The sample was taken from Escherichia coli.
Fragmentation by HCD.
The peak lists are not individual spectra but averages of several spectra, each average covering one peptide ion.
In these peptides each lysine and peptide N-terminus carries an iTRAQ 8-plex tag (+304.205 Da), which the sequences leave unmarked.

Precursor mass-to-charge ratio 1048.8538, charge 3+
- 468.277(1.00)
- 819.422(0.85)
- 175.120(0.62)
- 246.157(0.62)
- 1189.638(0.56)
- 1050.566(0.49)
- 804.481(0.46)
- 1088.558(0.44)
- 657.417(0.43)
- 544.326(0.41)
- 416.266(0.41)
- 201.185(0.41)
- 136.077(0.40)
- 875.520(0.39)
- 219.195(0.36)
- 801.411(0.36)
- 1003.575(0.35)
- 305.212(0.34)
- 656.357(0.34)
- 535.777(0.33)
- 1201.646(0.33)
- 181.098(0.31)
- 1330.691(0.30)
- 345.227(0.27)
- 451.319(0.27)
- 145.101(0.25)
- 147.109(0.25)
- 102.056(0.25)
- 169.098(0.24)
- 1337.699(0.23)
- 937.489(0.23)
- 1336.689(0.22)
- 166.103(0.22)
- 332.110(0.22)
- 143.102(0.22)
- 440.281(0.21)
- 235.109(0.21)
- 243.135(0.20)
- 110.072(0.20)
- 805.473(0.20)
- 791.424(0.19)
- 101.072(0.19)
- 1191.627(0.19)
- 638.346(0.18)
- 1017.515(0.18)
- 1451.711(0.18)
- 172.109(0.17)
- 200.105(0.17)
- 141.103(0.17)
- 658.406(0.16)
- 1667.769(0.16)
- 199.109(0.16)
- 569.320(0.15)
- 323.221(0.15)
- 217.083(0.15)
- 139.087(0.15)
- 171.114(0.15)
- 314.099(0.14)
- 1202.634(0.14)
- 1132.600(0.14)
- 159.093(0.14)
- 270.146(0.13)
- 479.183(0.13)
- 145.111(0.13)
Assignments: 175.120 [y1 +R], 246.157 [y2 +A], 345.227 [y3 +V], 416.266 [y4 +A], 544.326 [y5 +Q], 657.417 [y6 +L], 804.481 [y7 +F], 875.520 [y8 +A], 1003.575 [y9 +Q], 1132.600 [y10 +E], 1189.638 [y11 +G], 1336.689 [y12 +F], 1451.711 [y13 +D], 1667.769 [y15 +SE], 468.277 [b1 +Y], 569.320 [b2 +T], 656.357 [b3 +S], 819.422 [b4 +Y], 1017.515 [b6 +PT], 1088.558 [b7 +A], 1201.646 [b8 +L], 1330.691 [b9 +E], 638.346 [b3-18], 801.411 [b4-18], 440.281 [a1], 791.424 [a4], 171.114 [internal AV], 172.109 [internal QA-28], 181.098 [internal PT-18], 199.109 [internal PT], 200.105 [internal QA], 217.083 [internal SE], 235.109 [internal FS], 243.135 [internal LE], 270.146 [internal PTA], 314.099 [internal SED-18], 332.110 [internal SED], 479.183 [internal FSED], 101.072 [immonium Q], 102.056 [immonium E], 136.077 [immonium Y], 305.212 [intact tag], 805.473 [y7 isotope], 1202.634 [b8 isotope], 1337.699 [y12 isotope]
Possible peptides:
1. YTSYPTALEFSEDFGEQAFLQAVAR | almost certain
Elemental formula: C137[13C]7H210N33[15N]O45 | Intensity explained: 75% | Bond coverage: 22 of 24 | Protein: Oxygen-independent coproporphyrinogen III oxidase (hemN, P32131) | Position in protein: 23-47 | Residues the ladder does not order: P5-T6, S11-E12